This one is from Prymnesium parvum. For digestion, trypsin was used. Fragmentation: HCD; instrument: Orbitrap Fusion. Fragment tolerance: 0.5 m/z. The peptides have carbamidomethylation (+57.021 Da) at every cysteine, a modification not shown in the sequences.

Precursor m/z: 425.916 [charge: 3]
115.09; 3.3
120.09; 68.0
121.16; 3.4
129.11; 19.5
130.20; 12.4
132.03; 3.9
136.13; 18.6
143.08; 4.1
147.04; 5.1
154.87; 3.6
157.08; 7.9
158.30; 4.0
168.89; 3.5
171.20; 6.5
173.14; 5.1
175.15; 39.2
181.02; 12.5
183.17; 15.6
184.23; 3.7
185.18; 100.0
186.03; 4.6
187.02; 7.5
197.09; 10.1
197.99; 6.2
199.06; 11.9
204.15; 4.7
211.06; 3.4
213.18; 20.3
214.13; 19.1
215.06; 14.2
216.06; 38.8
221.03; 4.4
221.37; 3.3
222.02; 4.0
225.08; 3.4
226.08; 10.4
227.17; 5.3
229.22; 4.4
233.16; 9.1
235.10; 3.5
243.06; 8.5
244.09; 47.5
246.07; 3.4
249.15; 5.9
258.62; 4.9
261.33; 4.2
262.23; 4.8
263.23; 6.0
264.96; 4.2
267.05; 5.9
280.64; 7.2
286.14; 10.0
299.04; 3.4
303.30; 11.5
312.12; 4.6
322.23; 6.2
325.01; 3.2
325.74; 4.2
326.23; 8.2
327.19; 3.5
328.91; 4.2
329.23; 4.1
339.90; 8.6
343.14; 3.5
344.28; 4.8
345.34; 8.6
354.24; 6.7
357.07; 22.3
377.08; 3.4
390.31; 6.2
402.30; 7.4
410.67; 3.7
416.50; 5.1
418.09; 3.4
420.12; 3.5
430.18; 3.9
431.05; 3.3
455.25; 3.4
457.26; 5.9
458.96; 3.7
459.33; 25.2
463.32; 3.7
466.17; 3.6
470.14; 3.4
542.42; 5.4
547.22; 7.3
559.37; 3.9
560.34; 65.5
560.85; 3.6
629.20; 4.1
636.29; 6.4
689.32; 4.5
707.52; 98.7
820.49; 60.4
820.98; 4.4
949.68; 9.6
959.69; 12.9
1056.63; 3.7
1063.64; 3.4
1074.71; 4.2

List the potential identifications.
LVNELFTGVKR (0.99)

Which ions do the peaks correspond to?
{"120.09": "imm F", "157.08": "y1-H2O", "175.15": "y1", "185.18": "a2", "213.18": "b2", "286.14": "y2-NH3", "303.30": "y2", "345.34": "y6-H2O^2", "354.24": "y6^2", "402.30": "y3", "459.33": "y4", "560.34": "y5", "707.52": "y6", "820.49": "y7", "949.68": "y8", "1063.64": "y9"}

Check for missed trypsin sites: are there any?
n = 1; after K10.

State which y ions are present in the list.
y1, y2, y3, y4, y5, y6, y7, y8 and y9.

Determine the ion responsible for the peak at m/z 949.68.
The peak at m/z 949.68 belongs to y8, i.e. the last 8 residues (ELFTGVKR), charge 1+.

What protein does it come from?
ABC transporter domain-containing protein (AB1Y20_007515, A0AB34IVG1), residues 1586 to 1596; it is shared, with other genes numbering 1.